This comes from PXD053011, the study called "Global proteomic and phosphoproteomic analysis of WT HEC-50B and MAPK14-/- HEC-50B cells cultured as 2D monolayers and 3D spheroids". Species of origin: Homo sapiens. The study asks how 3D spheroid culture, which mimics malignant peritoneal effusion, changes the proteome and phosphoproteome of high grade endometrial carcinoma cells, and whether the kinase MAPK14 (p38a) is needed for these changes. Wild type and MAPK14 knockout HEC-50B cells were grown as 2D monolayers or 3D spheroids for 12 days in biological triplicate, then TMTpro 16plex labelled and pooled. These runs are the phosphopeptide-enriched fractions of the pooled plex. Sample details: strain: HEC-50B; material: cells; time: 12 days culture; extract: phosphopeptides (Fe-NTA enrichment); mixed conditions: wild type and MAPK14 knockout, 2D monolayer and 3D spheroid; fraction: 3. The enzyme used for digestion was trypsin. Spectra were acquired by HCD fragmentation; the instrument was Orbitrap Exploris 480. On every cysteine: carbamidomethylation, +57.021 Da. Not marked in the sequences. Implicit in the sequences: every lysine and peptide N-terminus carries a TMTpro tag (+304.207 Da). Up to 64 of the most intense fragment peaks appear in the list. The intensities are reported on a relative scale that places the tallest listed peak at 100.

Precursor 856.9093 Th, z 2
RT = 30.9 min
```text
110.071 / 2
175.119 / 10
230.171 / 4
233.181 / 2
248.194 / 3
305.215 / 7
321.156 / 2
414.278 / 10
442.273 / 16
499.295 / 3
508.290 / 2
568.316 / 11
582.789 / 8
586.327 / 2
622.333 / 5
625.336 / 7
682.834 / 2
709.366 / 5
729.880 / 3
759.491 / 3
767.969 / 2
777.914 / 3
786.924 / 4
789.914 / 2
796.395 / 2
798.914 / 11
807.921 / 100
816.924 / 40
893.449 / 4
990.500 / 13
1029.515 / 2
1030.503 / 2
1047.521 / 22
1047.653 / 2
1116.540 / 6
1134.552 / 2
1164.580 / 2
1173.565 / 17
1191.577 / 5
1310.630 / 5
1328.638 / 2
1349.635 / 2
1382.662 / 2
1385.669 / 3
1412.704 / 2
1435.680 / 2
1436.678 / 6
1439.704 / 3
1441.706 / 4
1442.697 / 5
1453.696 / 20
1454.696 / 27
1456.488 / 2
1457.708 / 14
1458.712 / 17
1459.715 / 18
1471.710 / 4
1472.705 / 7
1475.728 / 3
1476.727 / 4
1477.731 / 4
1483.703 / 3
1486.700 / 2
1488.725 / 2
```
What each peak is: 175.119: y(1) +R, 508.290: y(4) +GLY, 622.333: y(6) +GG, 709.366: y(7) +S, 796.395: y(8) +S, 893.449: y(9) +P, 990.500: y(10) +P, 1047.521: y(11) +G, 442.273: b(1) +H, 499.295: b(2) +G, 321.156: y(2)-17, 1029.515: y(11)-18, 1030.503: y(11)-17, 1116.540: y(12)-98, 1173.565: y(13)-98, 568.316: b(3)-98, 625.336: b(4)-98, 1164.580: b(11)-98, 582.789: b(11)-98^2, 414.278: a(1), 807.921: precursor-98^2, 110.071: immonium H, 305.215: cleaved tag
Top hit: HGS[Phospho]GPPSSGGGLYR
How sure: 0.99
PTMs: phosphorylation on S3; Elemental formula: C64[13C]7H111N20[15N]2O25P; Theoretical neutral mass: 1711.8004 Da; Cleavages seen: 10 of 13; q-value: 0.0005; Taxon: Homo sapiens; Precursor neutral mass: 1711.804 Da; Residues whose order the peaks leave open: G11-Y13